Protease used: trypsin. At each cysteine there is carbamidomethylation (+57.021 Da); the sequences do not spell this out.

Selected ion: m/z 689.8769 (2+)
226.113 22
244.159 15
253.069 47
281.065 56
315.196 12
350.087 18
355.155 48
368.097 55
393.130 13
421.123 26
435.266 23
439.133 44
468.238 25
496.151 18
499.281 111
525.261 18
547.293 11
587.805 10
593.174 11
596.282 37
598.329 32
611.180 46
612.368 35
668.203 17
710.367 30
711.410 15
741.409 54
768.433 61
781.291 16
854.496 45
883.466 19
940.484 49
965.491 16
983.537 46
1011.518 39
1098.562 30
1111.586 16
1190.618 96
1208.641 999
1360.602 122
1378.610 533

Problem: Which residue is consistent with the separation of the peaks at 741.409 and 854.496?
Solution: The distance between the peaks is 113.087, which fits the residue mass of leucine or isoleucine (L/I), 113.084.

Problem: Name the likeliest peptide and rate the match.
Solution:
* GLPQELELPSAPK	confident

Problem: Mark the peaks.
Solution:
244.159	y2
315.196	y3
468.238	internal LPQE
499.281	y5
525.261	b5
547.293	y10-18^2
612.368	y6
710.367	internal PQELEL
741.409	y7
854.496	y8
983.537	y9
1111.586	y10
1190.618	y11-18
1208.641	y11

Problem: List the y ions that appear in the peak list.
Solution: y2, y3, y5, y6, y7, y8, y9, y10 and y11.